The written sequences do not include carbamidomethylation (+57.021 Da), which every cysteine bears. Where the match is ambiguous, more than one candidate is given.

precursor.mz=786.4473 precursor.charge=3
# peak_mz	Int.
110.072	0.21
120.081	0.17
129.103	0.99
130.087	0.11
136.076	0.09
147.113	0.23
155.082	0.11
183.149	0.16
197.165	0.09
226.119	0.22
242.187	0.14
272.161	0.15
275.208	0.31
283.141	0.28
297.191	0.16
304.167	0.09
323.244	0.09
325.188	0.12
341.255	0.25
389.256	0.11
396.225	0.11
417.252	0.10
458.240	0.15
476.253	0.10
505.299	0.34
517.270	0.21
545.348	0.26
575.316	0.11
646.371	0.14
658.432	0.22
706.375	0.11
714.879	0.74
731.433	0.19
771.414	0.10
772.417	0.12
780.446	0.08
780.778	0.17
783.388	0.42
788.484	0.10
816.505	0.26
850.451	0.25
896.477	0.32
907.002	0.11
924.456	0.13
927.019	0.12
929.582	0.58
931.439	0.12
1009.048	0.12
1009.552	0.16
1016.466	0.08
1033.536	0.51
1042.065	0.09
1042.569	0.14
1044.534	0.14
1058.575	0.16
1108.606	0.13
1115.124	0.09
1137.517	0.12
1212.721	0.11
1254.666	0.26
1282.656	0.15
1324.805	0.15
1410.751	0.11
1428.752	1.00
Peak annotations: 147.113 y1; 275.208 y2; 505.299 y4; 783.388 y6; 896.477 y7; 1033.536 y8; 517.270 y8(2+); 1428.752 y12; 714.879 y12(2+); 771.414 y13(2+); 850.451 y15(2+); 907.002 y16(2+); 1009.048 y18(2+); 1058.575 y19(2+); 1115.124 y20(2+); 242.187 b2; 341.255 b3; 545.348 b5; 658.432 b6; 816.505 b8; 929.582 b9; 1324.805 b13; 731.433 b14(2+); 927.019 b17(2+); 1042.065 b19(2+); 129.103 y1-H2O; 130.087 y1-NH3; 1410.751 y12-H2O; 706.375 y12-NH3(2+); 323.244 b3-H2O; 780.446 precursor-H2O(3+); 780.778 precursor-NH3(3+); 272.161 int ISA; 283.141 int PAN; 304.167 int VGF; 396.225 int IPAN; 417.252 int LVGF; 646.371 int PANIHI; 110.072 immonium H; 120.081 immonium F; 136.076 immonium Y; 1009.552 y18(2+) 13C; 1042.569 b19(2+) 13C
Putative peptide: KLVGFISAIPANIHIYDTEKK (confidence 0.99)
Mods: none; Formula: C110H177N27O30; Precursor error: +2.0 ppm; Taxon: Homo sapiens; Neutral mass: 2356.320 Da; Stretches of unproven order: G4-F5, S7-A8, P10-I13, Y16-D17, T18-E19

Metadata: Sample from Homo sapiens. The peptides come from proteins digested with trypsin. MS/MS fragmentation: HCD.